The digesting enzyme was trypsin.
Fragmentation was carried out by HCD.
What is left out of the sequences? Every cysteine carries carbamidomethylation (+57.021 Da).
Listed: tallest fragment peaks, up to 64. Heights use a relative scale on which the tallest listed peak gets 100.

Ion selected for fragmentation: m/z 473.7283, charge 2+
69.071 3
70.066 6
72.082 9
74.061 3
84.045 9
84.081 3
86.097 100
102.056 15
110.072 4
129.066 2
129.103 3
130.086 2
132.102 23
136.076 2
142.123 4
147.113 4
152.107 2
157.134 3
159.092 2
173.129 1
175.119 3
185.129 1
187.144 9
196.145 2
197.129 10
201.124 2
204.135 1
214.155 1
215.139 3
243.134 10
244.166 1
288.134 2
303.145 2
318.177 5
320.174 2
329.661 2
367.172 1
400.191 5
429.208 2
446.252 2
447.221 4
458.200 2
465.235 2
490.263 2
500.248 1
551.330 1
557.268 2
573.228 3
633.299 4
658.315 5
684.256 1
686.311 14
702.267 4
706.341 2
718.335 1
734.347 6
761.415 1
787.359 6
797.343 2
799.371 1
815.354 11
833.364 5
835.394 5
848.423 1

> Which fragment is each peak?
132.10: y1, 718.34: y6, 833.36: y7, 500.25: b4, 557.27: b5, 686.31: b6, 815.35: b7, 243.13: y2-H2O, 797.34: b7-H2O, 201.12: a2, 658.32: a6, 787.36: a7, 458.20: int RDGE, 84.05: E-H2O immonium, 86.10: L/I immonium, 102.06: E immonium

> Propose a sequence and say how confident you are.
1. IDRDGEEL (prob. 99%)

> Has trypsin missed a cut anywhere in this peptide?
Cleavage did not occur after R3; the total is 1.